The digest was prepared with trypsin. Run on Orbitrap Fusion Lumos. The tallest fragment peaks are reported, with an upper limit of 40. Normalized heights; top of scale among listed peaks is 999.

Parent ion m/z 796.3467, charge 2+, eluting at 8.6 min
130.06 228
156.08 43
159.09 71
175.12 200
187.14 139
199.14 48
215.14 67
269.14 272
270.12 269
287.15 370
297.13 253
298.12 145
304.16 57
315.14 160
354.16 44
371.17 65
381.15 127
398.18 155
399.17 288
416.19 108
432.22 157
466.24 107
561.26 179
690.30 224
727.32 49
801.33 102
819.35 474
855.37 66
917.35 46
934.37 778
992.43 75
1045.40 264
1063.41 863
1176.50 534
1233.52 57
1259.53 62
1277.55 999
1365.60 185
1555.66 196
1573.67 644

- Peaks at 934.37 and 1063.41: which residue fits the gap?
  Measured gap 129.04 versus residue mass 129.04: a match to glutamate (E).

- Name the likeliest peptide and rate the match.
  QWTLEDEEEQER (firm)

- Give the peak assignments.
  159.09 → imm(W)
175.12 → y1
187.14 → TL-CO internal
215.14 → TL internal
287.15 → a2
297.13 → b2-H2O
298.12 → b2-NH3
304.16 → y2
315.14 → b2
398.18 → b3-H2O
399.17 → b3-NH3
416.19 → b3
432.22 → y3
561.26 → y4
690.30 → y5
801.33 → y6-H2O
819.35 → y6
917.35 → y7-NH3
934.37 → y7
1045.40 → y8-H2O
1063.41 → y8
1176.50 → y9
1259.53 → y10-H2O
1277.55 → y10

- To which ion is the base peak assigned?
  The peak at m/z 1277.55 is assigned to y10, which represents the last 10 residues (TLEDEEEQER), charge 1+.

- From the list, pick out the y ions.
  y1, y2, y3, y4, y5, y6, y7, y8, y9 and y10.

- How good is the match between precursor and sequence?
  Against the calculated m/z of 796.3472, the error is -0.6 ppm.

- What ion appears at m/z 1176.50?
  That peak, m/z 1176.50, is y9: the last 9 residues (LEDEEEQER), charge 1+.